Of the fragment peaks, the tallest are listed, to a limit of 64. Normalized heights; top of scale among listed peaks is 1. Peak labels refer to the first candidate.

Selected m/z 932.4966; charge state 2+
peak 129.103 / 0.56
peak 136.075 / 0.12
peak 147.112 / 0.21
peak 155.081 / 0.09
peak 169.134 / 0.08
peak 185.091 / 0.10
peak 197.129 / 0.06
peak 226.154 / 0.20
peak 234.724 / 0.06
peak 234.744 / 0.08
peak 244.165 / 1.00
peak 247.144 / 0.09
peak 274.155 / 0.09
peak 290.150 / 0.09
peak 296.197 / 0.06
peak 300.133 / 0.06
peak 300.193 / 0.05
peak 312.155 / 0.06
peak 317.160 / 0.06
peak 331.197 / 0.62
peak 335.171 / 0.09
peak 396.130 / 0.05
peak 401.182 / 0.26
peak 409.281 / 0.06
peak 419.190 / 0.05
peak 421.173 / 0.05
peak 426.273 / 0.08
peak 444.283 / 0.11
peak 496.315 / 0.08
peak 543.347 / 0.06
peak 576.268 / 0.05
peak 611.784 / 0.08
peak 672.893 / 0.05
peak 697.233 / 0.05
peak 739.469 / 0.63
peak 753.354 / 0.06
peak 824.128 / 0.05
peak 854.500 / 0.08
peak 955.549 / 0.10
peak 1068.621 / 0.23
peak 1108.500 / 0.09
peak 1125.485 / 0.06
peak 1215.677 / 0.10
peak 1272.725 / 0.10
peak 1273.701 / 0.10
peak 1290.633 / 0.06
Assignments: y1 147.112 | y2 244.165 | y3 331.197 | y4 444.283 | y5 543.347 | y7 739.469 | y8 854.500 | y9 955.549 | y10 1068.621 | y11 1215.677 | y12 1272.725 | b2 335.171 | b10^2 611.784 | y1-18 129.103 | y2-18 226.154 | y4-18 426.273 | b2-18 317.160 | b9-17 1108.500 | int(PV-28) 169.134 | int(SP) 185.091 | int(PV) 197.129 | int(PVV) 296.197 | int(VLS) 300.193 | int(DPV) 312.155 | int(PVVL) 409.281 | int(YEQ) 421.173 | int(PVVLS) 496.315 | immonium Y 136.075
Sequence: [+43.0058]-KYEQGFITDPVVLSPK [high, 99%]
Modified residues: carbamylation on the N-terminus
Formula: C86H134N20O26
Error: +0.4 ppm
Matched intensity: 78%
Backbone bonds with an ion: 13 of 15
Protein match: Inosine-5'-monophosphate dehydrogenase 2 (IMPDH2, P12268)
Precursor neutral mass: 1862.979 Da

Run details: In terms of species, the sample is from Homo sapiens. enzyme=trypsin. Fragmentation type: HCD.